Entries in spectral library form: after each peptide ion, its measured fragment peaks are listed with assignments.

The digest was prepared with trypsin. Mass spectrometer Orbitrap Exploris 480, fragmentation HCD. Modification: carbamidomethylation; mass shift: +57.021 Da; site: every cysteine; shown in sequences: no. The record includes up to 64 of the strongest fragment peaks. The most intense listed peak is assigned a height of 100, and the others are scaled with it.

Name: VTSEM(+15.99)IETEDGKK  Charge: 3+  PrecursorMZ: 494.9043
```
102.055(41.7) (imm. E)
110.071(8.1)
128.107(40.0)
129.102(41.5) (y1-H2O)
130.086(11.0) (y1-NH3)
138.092(7.9)
147.112(27.0) (y1)
155.118(10.1)
161.092(7.7) (internal TS-CO)
171.076(8.5) (internal TS-H2O)
173.128(91.4) (a2)
183.113(9.5) (b2-H2O)
186.124(14.2) (internal GK)
189.086(34.7) (internal TS)
201.123(50.4) (b2)
213.086(7.3)
217.081(18.9) (internal SE)
233.131(10.7)
275.207(8.1) (y2)
277.085(12.3) (internal EM(+15.99))
282.620(7.8)
300.118(15.9) (internal TSE-H2O)
318.131(10.1) (internal TSE)
325.698(8.3)
332.229(29.0) (y3)
339.176(7.3) (y6²⁺)
346.109(8.1) (internal SEM(+15.99)-H2O)
364.117(32.3) (internal SEM(+15.99))
390.169(7.6) (internal EM(+15.99)I)
394.690(7.7) (y7-H2O²⁺)
403.729(10.0)
439.248(12.6)
447.255(27.1) (y4)
463.793(11.8)
465.162(20.1) (internal TSEM(+15.99))
501.757(15.6) (y9-CH4SO²⁺)
524.754(10.0) (y9-H2O²⁺)
533.756(34.4) (y9²⁺)
546.229(7.9)
557.275(9.5)
564.233(20.7) (b5)
576.300(25.9) (y5)
578.249(7.6)
589.272(19.0) (y10-H2O²⁺)
598.280(19.0) (y10²⁺)
600.792(8.3)
609.795(35.1) (y11-CH4SO²⁺)
614.779(7.1)
632.789(14.0) (y11-H2O²⁺)
641.794(80.5) (y11²⁺)
660.319(33.0) (y6-NH3)
661.311(11.3)
665.798(7.7)
674.807(9.9)
677.344(100.0) (y6)
683.310(17.4) (y12-H2O²⁺)
692.318(76.8) (y12²⁺)
703.375(8.2)
788.378(29.2) (y7-H2O)
806.386(97.1) (y7)
919.472(56.5) (y8)
1002.510(9.5) (y9-CH4SO)
1066.503(28.2) (y9)
1195.552(8.1) (y10)
```
Assignment confidence: 0.99

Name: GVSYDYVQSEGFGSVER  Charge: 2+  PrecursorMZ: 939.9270
```
121.723(4.7)
129.102(21.7) (a2)
136.076(24.4) (imm. Y)
144.081(5.3)
147.112(6.7)
157.097(13.4) (b2)
175.119(11.5) (y1)
201.123(6.1) (internal VE-CO)
223.107(9.1) (internal SY-CO)
226.118(6.9) (b3-H2O)
229.118(5.6) (internal VE)
244.129(15.7) (b3)
251.102(7.6) (internal SY)
279.097(6.6) (internal YD)
284.196(5.3)
304.162(6.2) (y2)
340.150(4.9)
346.121(4.6)
358.161(7.7)
366.129(27.6) (internal SYD)
389.183(5.2) (b4-H2O)
442.156(5.3)
446.223(6.1)
490.260(4.6) (y4)
504.207(10.9) (b5-H2O)
522.219(9.4) (b5)
529.192(6.9) (internal SYDY)
547.283(18.4) (y5)
568.197(4.7)
610.251(4.6)
628.257(6.2)
642.305(4.8)
657.288(5.0) (a6)
667.271(10.7) (b6-H2O)
685.280(11.3) (b6)
694.354(8.0) (y6)
706.306(20.1)
751.372(35.3) (y7)
756.350(5.5) (a7)
766.336(5.5) (b7-H2O)
784.351(8.7) (b7)
830.476(5.2)
880.413(22.9) (y8)
922.451(10.4)
923.521(13.6)
930.947(5.2)
931.439(8.2)
958.530(7.4)
967.447(72.3) (y9)
1005.454(8.1)
1035.520(6.1)
1069.450(24.0)
1077.494(12.0) (y10-H2O)
1078.482(17.3) (y10-NH3)
1095.505(100.0) (y10)
1135.570(6.3)
1194.574(55.9) (y11)
1225.537(12.7)
1321.642(4.5)
1357.637(32.3) (y12)
1408.676(8.4)
1472.665(28.6) (y13)
1635.731(5.2) (y14)
1722.752(6.4) (y15)
```
Assignment confidence: 0.99

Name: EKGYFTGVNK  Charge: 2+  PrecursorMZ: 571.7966
```
102.055(4.5) (a1)
110.071(15.8)
129.102(100.0) (y1-H2O)
130.086(11.5) (y1-NH3)
136.075(13.9) (imm. Y)
147.113(22.3) (y1)
169.133(2.9)
175.119(9.7)
200.138(3.3)
207.112(7.0)
212.139(3.5)
222.123(6.6)
226.118(7.1)
240.134(32.6) (b2-H2O)
244.128(5.3) (y2-NH3)
256.165(2.8)
258.144(4.3) (b2)
261.155(15.6) (y2)
297.155(4.3) (b3-H2O)
317.128(3.9)
357.207(3.7)
361.199(4.0)
380.194(3.3)
400.162(3.2)
417.246(8.3) (y4)
430.279(3.5)
432.230(5.2)
445.180(3.4)
450.750(3.6)
455.267(6.2)
457.186(6.3)
460.216(4.9) (b4-H2O)
466.216(4.6)
500.770(3.7)
507.275(8.4) (y9²⁺)
518.293(11.9) (y5)
526.790(3.2)
527.284(3.0)
528.259(7.0)
529.274(3.5)
539.804(5.5)
540.300(26.7)
544.288(7.0)
554.286(6.1)
555.270(9.2)
556.253(10.0)
562.791(29.1) (prec-H2O²⁺)
579.293(3.3)
607.283(3.9) (b5-H2O)
665.363(17.3) (y6)
696.384(2.9)
713.392(13.8)
754.411(4.3)
763.434(7.2)
783.377(3.0) (b7)
828.421(7.4) (y7)
829.414(3.2)
867.442(3.0) (y8-H2O)
868.417(3.5) (y8-NH3)
870.415(2.8)
882.477(2.9)
885.445(43.9) (y8)
980.464(5.2)
996.488(3.9) (b9)
```
Assignment confidence: 0.99

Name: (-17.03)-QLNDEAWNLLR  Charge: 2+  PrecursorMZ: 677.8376
```
101.071(29.5) (imm. Q)
102.055(17.9) (imm. E)
110.072(18.8)
112.051(9.8)
120.081(53.2)
129.102(58.3)
130.087(19.3)
136.063(9.6)
136.075(100.0)
147.113(28.4)
152.057(10.7)
173.093(11.0)
173.129(31.7)
175.119(37.4) (y1)
183.149(14.7)
185.129(11.7)
185.165(11.8)
187.145(11.9)
191.118(16.7)
197.129(25.9) (a2)
199.181(21.7)
200.140(17.3)
201.087(10.5)
201.124(22.7)
202.084(9.9)
205.098(9.5)
217.081(11.2)
225.123(10.2) (b2)
226.119(9.3)
227.103(13.0)
227.177(12.1)
228.135(14.5)
230.077(16.3)
230.112(9.2)
244.094(11.2)
244.165(10.3)
288.203(15.7) (y2)
315.167(16.4)
339.166(21.2) (b3)
401.288(12.9) (y3)
454.194(34.2) (b4)
515.333(33.0) (y4)
570.326(21.6)
583.236(12.1) (b5)
614.353(12.1)
615.388(9.4)
654.277(14.6) (b6)
662.322(9.6)
697.401(9.3)
701.415(72.9) (y5)
703.367(13.0)
772.445(64.7) (y6)
773.438(17.5)
789.915(18.4)
843.428(9.6)
846.445(16.6)
852.420(15.1)
879.438(22.5)
901.491(18.7) (y7)
902.478(13.7)
944.466(9.7)
946.506(10.2)
1016.525(13.3) (y8)
1139.645(9.5)
```
Assignment confidence: 0.99